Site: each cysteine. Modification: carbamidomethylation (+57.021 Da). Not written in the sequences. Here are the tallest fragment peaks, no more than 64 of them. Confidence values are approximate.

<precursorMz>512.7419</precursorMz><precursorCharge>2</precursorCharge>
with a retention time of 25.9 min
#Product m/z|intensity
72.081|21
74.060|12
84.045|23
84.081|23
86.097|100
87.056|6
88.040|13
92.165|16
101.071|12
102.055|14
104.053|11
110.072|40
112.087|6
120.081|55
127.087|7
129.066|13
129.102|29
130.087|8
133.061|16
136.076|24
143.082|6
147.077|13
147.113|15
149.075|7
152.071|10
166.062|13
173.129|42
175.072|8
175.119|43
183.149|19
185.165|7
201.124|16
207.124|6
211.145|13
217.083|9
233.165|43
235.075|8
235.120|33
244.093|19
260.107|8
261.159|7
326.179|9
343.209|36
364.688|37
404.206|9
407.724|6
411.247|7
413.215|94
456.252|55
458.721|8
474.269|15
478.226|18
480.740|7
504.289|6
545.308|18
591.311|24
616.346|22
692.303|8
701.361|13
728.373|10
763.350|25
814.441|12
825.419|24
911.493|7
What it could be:
1. SSSM[Oxidation]AAGLER: 0.99
Modifications: oxidation on M4; Theoretical neutral mass: 1023.4655 Da; Precursor error: +3.6 ppm; Matched intensity: 28%; Protein: BAR/IMD domain-containing adapter protein 2 (Baiap2, Q8BKX1); Protein's organism: Mus musculus; Precursor neutral mass: 1023.469 Da; Residues whose order the peaks leave open: S3-M4, G7-E9
Peak labels: 86.097 -> imm L/I | 456.252 -> y4-H2O | 175.119 -> y1 | 84.045 -> imm E-H2O | 616.346 -> y6 | 244.093 -> b3-H2O | 545.308 -> y5 | 474.269 -> y4 | 102.055 -> imm E | 147.077 -> a2 | 104.053 -> imm M | 175.072 -> b2 | 480.740 -> precursor-CH4SO++ | 112.087 -> imm R-NH3

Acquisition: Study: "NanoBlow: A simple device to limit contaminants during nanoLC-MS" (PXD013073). Species sampled: Mus musculus. Recorded for this sample: material: brain tryptic digest; dose: 100 ng peptide injected. Digestion enzyme: trypsin. The mass spectrometer used was Q Exactive, with HCD as the fragmentation method.